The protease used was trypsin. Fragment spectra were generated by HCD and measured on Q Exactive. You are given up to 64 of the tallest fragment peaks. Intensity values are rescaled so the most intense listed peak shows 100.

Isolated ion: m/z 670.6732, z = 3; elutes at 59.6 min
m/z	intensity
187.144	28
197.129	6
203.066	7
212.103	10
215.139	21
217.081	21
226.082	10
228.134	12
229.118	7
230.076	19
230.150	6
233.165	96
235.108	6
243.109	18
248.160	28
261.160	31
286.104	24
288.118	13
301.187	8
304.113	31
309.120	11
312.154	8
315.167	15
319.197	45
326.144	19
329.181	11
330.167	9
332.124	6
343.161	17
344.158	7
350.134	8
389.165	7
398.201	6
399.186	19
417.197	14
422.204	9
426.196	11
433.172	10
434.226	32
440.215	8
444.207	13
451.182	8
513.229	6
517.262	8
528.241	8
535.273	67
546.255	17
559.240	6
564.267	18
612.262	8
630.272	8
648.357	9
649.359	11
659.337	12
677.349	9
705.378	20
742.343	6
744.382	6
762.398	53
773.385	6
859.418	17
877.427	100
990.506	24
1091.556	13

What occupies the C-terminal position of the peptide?
The residue is lysine (K).

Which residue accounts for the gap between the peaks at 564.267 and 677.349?
Spacing 113.082 -> leucine or isoleucine (L/I), residue mass 113.084.

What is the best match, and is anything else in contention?
LFSDTLNQTIDGGITDATK - 0.99

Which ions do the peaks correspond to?
ion	m/z
int. TL-28	187.144
int. TL-18	197.129
int. SD	203.066
int. TL	215.139
int. DT	217.081
int. LN	228.134
int. ID	229.118
int. DGG	230.076
y2-18	230.150
a2	233.165
int. FS	235.108
int. NQ	243.109
y2	248.160
b2	261.160
int. SDT-18	286.104
int. TDA	288.118
y3-18	301.187
int. SDT	304.113
int. DTL-18	312.154
y3	319.197
int. NQT-18	326.144
int. TLN	329.181
int. DTL	330.167
int. FSD-18	332.124
int. IDGG	343.161
int. NQT	344.158
int. FSD	350.134
int. TDAT	389.165
y4-17	417.197
y4	434.226
int. DTLN	444.207
int. FSDT	451.182
y5-18	517.262
y5	535.273
b5-18	546.255
b5	564.267
y6	648.357
a6	649.359
b6-18	659.337
b6	677.349
y7	705.378
y8-18	744.382
y8	762.398
b7-18	773.385
y9-18	859.418
y9	877.427
y10	990.506
y11	1091.556

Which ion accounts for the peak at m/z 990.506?
m/z 990.506 is labelled y10, which refers to the last 10 residues (IDGGITDATK), charge 1+.

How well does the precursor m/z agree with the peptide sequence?
The computed m/z is 670.6724; the error is therefore +1.2 ppm.